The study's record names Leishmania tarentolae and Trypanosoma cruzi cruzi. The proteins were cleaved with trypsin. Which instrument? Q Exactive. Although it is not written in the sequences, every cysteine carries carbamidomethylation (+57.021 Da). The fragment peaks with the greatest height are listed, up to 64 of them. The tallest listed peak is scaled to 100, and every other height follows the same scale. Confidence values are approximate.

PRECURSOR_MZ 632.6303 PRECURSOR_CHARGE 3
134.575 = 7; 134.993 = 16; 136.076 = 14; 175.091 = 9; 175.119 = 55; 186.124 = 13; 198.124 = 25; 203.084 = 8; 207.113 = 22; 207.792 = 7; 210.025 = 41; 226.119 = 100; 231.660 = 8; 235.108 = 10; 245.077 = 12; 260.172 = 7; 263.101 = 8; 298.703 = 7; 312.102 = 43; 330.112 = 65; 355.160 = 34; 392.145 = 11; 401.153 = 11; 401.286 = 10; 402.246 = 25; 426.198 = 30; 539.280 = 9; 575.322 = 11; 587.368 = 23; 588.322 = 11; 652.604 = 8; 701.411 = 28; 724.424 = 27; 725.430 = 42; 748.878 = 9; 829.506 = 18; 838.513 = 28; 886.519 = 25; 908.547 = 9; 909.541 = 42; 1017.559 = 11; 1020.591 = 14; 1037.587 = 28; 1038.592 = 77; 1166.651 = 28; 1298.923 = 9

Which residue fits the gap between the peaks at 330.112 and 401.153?
Taking the difference yields 71.041, in agreement with alanine (A), residue mass 71.037.

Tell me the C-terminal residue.
Arginine (R).

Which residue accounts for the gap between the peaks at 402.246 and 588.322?
Taking the difference yields 186.076, in agreement with tryptophan (W), residue mass 186.079.

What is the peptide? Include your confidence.
[Gln->pyro-Glu]-QSMASFDEMGKLWVQR
Conf.: 99%

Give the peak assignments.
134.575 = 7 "?"; 134.993 = 16 "?"; 136.076 = 14 "?"; 175.091 = 9 "?"; 175.119 = 55 "y1"; 186.124 = 13 "?"; 198.124 = 25 "?"; 203.084 = 8 "?"; 207.113 = 22 "?"; 207.792 = 7 "?"; 210.025 = 41 "?"; 226.119 = 100 "?"; 231.660 = 8 "?"; 235.108 = 10 "?"; 245.077 = 12 "?"; 260.172 = 7 "?"; 263.101 = 8 "?"; 298.703 = 7 "?"; 312.102 = 43 "b3-H2O"; 330.112 = 65 "b3"; 355.160 = 34 "?"; 392.145 = 11 "int(FDE)"; 401.153 = 11 "b4"; 401.286 = 10 "?"; 402.246 = 25 "y3"; 426.198 = 30 "?"; 539.280 = 9 "?"; 575.322 = 11 "?"; 587.368 = 23 "?"; 588.322 = 11 "y4"; 652.604 = 8 "?"; 701.411 = 28 "y5"; 724.424 = 27 "?"; 725.430 = 42 "?"; 748.878 = 9 "?"; 829.506 = 18 "y6"; 838.513 = 28 "?"; 886.519 = 25 "y7"; 908.547 = 9 "?"; 909.541 = 42 "?"; 1017.559 = 11 "y8"; 1020.591 = 14 "?"; 1037.587 = 28 "?"; 1038.592 = 77 "?"; 1166.651 = 28 "?"; 1298.923 = 9 "?"

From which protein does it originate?
Uncharacterized protein (LtaPh_2822600, A0A640KM97, Leishmania tarentolae), residues 306 to 321.

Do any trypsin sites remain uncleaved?
1, located after K11.

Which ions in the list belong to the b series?
b3 and b4.